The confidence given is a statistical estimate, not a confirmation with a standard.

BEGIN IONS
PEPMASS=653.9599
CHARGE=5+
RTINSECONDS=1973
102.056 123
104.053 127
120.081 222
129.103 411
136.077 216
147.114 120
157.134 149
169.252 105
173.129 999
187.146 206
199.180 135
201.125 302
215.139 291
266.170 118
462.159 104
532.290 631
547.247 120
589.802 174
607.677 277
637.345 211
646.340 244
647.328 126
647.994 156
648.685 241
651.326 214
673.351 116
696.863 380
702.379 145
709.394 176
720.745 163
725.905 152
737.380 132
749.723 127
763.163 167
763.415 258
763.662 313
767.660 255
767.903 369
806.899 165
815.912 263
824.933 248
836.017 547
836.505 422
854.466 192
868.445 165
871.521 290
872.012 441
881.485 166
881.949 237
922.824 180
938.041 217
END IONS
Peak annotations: {"532.29": "y(9)^2", "129.10": "y(1)-H2O", "696.86": "y(12)^2", "215.14": "b(2)", "646.34": "y(11)^2", "120.08": "F immonium", "637.35": "y(11)-H2O^2", "187.15": "a(2)", "922.82": "b(26)^3", "589.80": "y(10)^2", "102.06": "E immonium", "147.11": "y(1)"}
Match: ITAELDKLTGFKGVTGEITIDPNTHNPQKK
Certainty: 60%
Competing matches: none in contention

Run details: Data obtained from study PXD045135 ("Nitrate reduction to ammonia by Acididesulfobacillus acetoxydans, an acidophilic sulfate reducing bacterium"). The sample was obtained from Acididesulfobacillus acetoxydans. The digest was prepared with trypsin. Tandem mass spectra were obtained on Orbitrap Exploris 480 by means of HCD fragmentation.